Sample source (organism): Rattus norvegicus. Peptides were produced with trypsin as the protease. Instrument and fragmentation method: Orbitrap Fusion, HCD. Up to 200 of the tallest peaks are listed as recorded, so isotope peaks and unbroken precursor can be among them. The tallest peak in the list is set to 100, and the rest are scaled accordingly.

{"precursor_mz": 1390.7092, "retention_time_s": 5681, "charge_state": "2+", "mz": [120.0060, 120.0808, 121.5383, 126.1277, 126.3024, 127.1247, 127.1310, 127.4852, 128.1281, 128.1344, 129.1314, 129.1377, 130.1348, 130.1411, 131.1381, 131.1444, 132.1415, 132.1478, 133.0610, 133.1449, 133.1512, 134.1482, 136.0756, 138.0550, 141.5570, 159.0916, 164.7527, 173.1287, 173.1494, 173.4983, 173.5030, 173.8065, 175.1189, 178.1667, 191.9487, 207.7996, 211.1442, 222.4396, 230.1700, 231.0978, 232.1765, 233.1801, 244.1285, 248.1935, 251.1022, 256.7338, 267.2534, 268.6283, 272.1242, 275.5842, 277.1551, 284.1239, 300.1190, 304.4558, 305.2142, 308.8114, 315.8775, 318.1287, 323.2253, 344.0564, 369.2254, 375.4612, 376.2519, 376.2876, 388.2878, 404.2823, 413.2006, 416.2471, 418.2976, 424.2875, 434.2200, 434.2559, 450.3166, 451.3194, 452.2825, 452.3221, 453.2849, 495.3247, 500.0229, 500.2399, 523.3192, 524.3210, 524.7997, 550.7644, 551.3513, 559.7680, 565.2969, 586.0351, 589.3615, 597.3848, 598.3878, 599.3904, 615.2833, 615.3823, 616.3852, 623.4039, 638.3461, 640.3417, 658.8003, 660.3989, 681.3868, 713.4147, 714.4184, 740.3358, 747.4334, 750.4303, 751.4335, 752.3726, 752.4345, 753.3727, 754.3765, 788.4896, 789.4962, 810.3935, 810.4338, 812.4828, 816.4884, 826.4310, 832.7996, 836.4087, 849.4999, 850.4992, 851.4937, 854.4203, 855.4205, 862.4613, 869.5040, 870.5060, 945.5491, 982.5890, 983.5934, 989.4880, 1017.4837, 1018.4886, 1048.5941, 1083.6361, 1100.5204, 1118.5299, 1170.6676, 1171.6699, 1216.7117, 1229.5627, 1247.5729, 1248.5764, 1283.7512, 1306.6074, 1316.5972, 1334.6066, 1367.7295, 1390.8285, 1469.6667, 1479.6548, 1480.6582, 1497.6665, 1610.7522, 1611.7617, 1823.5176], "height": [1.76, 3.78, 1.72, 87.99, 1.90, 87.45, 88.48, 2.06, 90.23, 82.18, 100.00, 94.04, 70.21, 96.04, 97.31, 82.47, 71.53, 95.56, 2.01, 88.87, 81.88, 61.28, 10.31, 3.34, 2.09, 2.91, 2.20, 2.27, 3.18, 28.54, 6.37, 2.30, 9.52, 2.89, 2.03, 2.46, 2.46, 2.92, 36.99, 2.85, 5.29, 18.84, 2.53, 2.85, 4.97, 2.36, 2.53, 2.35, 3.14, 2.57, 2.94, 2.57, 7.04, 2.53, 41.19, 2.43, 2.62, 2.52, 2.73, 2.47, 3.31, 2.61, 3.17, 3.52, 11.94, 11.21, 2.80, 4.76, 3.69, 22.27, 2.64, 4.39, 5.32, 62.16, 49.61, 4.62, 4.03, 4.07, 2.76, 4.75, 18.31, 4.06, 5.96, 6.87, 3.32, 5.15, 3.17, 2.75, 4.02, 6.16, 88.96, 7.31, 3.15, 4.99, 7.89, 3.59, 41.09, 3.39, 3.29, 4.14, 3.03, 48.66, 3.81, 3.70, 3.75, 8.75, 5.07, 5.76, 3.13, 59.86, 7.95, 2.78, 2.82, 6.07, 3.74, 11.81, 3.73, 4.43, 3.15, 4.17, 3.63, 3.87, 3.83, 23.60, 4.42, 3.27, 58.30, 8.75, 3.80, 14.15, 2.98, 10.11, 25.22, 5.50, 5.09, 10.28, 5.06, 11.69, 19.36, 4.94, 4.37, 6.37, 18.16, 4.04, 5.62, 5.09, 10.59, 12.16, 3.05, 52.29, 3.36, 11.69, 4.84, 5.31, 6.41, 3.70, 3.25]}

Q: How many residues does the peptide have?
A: Length: 19 residues.

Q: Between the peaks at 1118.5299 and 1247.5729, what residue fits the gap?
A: Peak-to-peak difference 129.0430; matches glutamate (E), residue mass 129.0426.

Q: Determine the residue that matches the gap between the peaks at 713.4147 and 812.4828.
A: The difference is 99.0681, which corresponds to valine (V), residue mass 99.0684.

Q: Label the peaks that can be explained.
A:
120.0808,F immonium
126.1277,tag reporter
127.1247,tag reporter
127.1310,tag reporter
128.1281,tag reporter
128.1344,tag reporter
129.1314,tag reporter
129.1377,tag reporter
130.1348,tag reporter
130.1411,tag reporter
131.1381,tag reporter
131.1444,tag reporter
132.1415,tag reporter
132.1478,tag reporter
133.1449,tag reporter
133.1512,tag reporter
134.1482,tag reporter
136.0756,Y immonium
231.0978,int TE
251.1022,int SY
272.1242,int GVD
277.1551,int YI
300.1190,int TES-H2O
305.2142,cleaved tag
318.1287,int TES
424.2875,a1
451.3194,y1
452.2825,b1
452.3221,y1 isotope
453.2849,b1 isotope
495.3247,a2
523.3192,b2
524.3210,b2 isotope
598.3878,y2
599.3904,y2 isotope
638.3461,b3
713.4147,y3
714.4184,y3 isotope
753.3727,b4
754.3765,b4 isotope
812.4828,y4
826.4310,a5
836.4087,b5-H2O
854.4203,b5
855.4205,b5 isotope
869.5040,y5
870.5060,y5 isotope
982.5890,y6
983.5934,y6 isotope
989.4880,a6
1017.4837,b6
1018.4886,b6 isotope
1083.6361,y7
1100.5204,b7-H2O
1118.5299,b7
1170.6676,y8
1171.6699,y8 isotope
1229.5627,b8-H2O
1247.5729,b8
1248.5764,b8 isotope
1283.7512,y9
1306.6074,a9
1316.5972,b9-H2O
1334.6066,b9
1469.6667,a10
1479.6548,b10-H2O
1480.6582,b10-H2O isotope
1497.6665,b10
1610.7522,b11
1611.7617,b11 isotope

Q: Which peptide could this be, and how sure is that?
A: [+304.2071]-FADDTYTESYISTIGVDFK[+304.2071] (prob. 99%)

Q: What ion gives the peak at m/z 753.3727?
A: The peak at m/z 753.3727 is the ion b4, which here means the first 4 residues (FADD), charge 1+.